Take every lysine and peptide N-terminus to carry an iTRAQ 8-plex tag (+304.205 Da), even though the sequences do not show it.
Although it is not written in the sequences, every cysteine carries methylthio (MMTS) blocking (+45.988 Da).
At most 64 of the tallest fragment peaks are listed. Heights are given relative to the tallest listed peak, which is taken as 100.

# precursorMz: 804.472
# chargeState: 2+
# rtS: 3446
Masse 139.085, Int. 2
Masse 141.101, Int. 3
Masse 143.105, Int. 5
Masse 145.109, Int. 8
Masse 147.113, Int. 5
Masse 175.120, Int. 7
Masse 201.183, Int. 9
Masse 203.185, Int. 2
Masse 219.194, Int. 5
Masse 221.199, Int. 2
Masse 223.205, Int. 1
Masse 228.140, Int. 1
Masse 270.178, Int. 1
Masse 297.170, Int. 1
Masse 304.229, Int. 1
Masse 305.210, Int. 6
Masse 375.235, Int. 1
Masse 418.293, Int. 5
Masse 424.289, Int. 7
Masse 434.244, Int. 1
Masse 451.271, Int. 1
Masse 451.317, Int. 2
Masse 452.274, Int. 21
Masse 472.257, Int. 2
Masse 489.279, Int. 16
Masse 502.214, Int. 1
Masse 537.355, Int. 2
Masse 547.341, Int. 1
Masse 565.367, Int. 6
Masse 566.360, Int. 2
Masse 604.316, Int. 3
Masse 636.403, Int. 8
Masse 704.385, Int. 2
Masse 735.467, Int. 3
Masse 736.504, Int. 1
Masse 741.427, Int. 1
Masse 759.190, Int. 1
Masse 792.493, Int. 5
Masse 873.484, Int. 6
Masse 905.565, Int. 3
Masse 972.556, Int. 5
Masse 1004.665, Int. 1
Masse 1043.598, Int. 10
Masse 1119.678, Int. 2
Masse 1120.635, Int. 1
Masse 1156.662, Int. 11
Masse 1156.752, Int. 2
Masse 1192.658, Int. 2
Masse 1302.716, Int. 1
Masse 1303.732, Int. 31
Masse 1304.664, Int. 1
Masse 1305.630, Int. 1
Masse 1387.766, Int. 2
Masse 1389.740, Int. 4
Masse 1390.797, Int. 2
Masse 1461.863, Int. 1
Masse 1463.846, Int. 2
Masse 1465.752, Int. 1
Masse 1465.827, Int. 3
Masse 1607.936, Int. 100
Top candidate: FLAVGLVDNTVR
Estimated confidence: near certain
Modified residues: only the fixed ones; Intensity explained: 34%; Bond coverage: 10 of 11; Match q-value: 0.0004; Species: Homo sapiens; Measured neutral mass: 1606.929 Da
Identified fragments: y1 (175.120), y3 (375.235), a1 (424.289), b1 (452.274), y4-NH3 (472.257), y4 (489.279), b2 (565.367), y5 (604.316), b3 (636.403), b4 (735.467), b5 (792.493), y8 (873.484), b6 (905.565), y9 (972.556), b7 (1004.665), y10 (1043.598), b8 (1119.678), y11 (1156.662)

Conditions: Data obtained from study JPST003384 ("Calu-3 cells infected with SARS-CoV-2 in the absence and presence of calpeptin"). In terms of species, the sample is from Homo sapiens. Cell lysate proteins digested and fractionated (apparently cation exchange, CEX fractions); 85 min LC gradient on a TripleTOF 5600. Experimental condition: strain: Calu-3; material: cells. Enzyme: trypsin. Instrument of acquisition: TripleTOF 5600.